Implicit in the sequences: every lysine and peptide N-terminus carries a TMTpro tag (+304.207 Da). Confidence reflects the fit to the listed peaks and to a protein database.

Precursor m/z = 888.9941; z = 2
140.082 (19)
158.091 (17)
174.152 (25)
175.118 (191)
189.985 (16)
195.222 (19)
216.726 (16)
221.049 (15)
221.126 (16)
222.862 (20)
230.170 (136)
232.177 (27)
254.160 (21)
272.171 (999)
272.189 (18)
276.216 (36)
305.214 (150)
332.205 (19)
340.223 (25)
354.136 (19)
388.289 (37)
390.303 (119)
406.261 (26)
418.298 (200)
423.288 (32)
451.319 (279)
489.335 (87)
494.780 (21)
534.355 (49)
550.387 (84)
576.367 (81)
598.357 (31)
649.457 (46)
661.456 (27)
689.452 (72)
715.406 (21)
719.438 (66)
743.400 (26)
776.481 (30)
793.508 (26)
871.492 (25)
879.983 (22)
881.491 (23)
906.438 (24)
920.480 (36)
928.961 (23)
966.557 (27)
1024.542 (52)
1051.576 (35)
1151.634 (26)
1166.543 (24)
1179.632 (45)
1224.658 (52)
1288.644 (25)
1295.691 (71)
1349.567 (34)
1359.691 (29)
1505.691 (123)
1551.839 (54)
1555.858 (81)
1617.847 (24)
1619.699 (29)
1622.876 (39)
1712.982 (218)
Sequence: IASLSW[Dioxidation]GQM[Oxidation]K
Assignment confidence: very likely
Elemental formula: C66[13C]14H131N15[15N]4O23S; Matched intensity: 36%; Cleavages seen: 8 of 9; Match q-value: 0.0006; From protein: Mth938 domain-containing protein (Aamdc, Q8R0P4); Neutral mass: 1775.974 Da; Stretches of unproven order: W6-G7
Fragment assignments: cleaved tag (305.214); a1+ (390.303); b1+ (418.298); y1+ (451.319); b2+ (489.335); y2-CH4SO+ (534.355); b3+ (576.367); y2+ (598.357); a4+ (661.456); b4+ (689.452); y4-CH4SO+ (719.438); b5+ (776.481); p-H2O++ (879.983); y6-CH4SO+ (1024.542); b7+ (1051.576); a8+ (1151.634); b8+ (1179.632); y8-CH4SO+ (1224.658); y8+ (1288.644); y9-CH4SO+ (1295.691); y9+ (1359.691)

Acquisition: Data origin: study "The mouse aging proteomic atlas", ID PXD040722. Sample from Mus musculus. Experimental condition: strain: C57BL/6J; genotype: wild type; mixed in run: ages 6, 15, 24 and 30 months. Enzyme: trypsin. Instrument used: Orbitrap Fusion Lumos.